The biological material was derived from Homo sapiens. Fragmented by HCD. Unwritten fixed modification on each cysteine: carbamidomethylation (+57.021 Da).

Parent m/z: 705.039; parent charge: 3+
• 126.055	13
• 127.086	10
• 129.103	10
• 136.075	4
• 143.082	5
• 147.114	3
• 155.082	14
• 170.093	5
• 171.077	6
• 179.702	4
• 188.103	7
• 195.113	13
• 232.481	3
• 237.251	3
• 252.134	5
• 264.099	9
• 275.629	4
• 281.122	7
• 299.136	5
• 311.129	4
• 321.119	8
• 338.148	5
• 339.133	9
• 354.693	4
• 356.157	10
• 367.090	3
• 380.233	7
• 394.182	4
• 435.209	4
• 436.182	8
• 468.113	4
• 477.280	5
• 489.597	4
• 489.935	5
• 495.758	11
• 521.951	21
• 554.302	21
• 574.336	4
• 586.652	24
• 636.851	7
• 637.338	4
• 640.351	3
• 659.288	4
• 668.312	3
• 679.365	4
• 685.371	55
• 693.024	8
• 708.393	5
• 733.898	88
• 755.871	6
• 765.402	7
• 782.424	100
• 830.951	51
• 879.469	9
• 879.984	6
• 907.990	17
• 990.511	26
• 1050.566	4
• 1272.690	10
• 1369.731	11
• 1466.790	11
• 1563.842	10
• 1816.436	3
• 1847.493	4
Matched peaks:
- y7^2, 354.693
- y8, 765.402
- y10, 990.511
- y10^2, 495.758
- y13, 1272.690
- y13^2, 636.851
- y14, 1369.731
- y14^2, 685.371
- y15, 1466.790
- y15^2, 733.898
- y16, 1563.842
- y16^2, 782.424
- y17^2, 830.951
- y18^2, 879.469
- y18^3, 586.652
- y19^2, 907.990
- b1, 171.077
- b2, 299.136
- b3, 356.157
- b2-H2O, 281.122
- b3-H2O, 338.148
- b3-NH3, 339.133
- b4-NH3, 436.182
- a1, 143.082
- internal-GP-CO, 127.086
- internal-GP, 155.082
- internal-PP, 195.113
- internal-GPP, 252.134
- internal-PPPGK, 477.280
- internal-PPPPGK, 574.336
Candidate peptides:
* [+42.0106]-QQGPPPPPPGKPQGPPPQGGR - 90%
Share of listed intensity explained: 73% | Protein match: Salivary acidic proline-rich phosphoprotein 1/2 (PRH1, P02810) | Location: 135-155 | Measured neutral mass: 2112.095 Da | Residues the ladder does not order: P9-K11, P12-Q13, P15-R21